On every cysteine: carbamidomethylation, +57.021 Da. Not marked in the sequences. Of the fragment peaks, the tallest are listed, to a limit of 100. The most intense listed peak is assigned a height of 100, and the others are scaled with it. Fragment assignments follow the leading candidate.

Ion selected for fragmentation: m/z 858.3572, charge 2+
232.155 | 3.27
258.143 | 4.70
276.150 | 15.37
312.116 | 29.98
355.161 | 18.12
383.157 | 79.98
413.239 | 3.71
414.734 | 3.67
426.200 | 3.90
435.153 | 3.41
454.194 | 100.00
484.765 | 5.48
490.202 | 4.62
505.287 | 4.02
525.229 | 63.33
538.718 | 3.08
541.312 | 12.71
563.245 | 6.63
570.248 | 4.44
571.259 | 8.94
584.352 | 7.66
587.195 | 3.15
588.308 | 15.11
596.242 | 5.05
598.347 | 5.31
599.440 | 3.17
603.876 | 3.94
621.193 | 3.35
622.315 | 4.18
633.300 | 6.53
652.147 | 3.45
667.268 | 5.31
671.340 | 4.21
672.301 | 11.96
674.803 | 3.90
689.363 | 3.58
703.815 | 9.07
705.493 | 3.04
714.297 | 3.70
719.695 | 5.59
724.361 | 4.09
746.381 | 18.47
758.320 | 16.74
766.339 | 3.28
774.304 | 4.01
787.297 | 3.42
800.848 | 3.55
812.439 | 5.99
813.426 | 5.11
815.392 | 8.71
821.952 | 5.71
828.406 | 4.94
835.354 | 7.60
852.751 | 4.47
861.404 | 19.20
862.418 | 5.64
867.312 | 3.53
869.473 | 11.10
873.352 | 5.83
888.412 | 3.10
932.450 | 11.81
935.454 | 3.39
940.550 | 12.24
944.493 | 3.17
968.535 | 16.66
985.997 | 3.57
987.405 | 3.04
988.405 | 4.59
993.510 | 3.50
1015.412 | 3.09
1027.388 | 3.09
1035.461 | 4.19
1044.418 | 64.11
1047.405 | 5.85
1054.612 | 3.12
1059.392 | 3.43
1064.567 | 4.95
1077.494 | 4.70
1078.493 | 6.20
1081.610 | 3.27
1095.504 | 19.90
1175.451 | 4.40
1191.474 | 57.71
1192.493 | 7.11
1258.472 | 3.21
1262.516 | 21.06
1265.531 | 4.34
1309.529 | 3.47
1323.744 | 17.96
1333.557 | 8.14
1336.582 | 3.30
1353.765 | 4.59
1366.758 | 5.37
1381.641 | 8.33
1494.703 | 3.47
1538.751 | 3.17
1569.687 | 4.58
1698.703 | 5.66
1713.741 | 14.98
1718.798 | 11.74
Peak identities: y2 +EK 276.15 | y4 +YM 570.25 | y6 +GM 758.32 | y7 +D 873.35 | y8 +N 987.41 | y9 +G 1044.42 | y10 +F 1191.47 | y10++ 596.24 | y11 +A 1262.52 | y12 +A 1333.56 | y12++ 667.27 | b3 +[-17.0265]-QEA 312.12 | b4 +A 383.16 | b5 +A 454.19 | b6 +A 525.23 | b7 +F 672.30 | b11 1015.41 | b13 +MY 1309.53 | y2-H2O 258.14 | y9-NH3 1027.39 | a4 355.16 | a5 426.20
Best candidate: [-17.0265]-QEAAAAFGNDGMYMEK [0.99]
Modified residues: cyclisation to pyroglutamate on the N-terminus | Mass error: +1.8 ppm | Matched intensity: 52% | Bond coverage: 12 of 15 | Neutral mass: 1714.700 Da
Probable second peptide in the scan: RNTLVNGGGVILEGVYADGTPNTTR/3 at m/z 858.78, with b5 584.35 | y5 588.31 | y7 746.38 | b8 812.44 | y8 861.40 | b11 1081.61 | y10 1095.50 | b13 1323.74

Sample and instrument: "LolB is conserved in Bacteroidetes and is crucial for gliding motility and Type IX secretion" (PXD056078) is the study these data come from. The sample was sourced from Flavobacterium johnsoniae. Protease: trypsin. The instrument used was timsTOF Pro.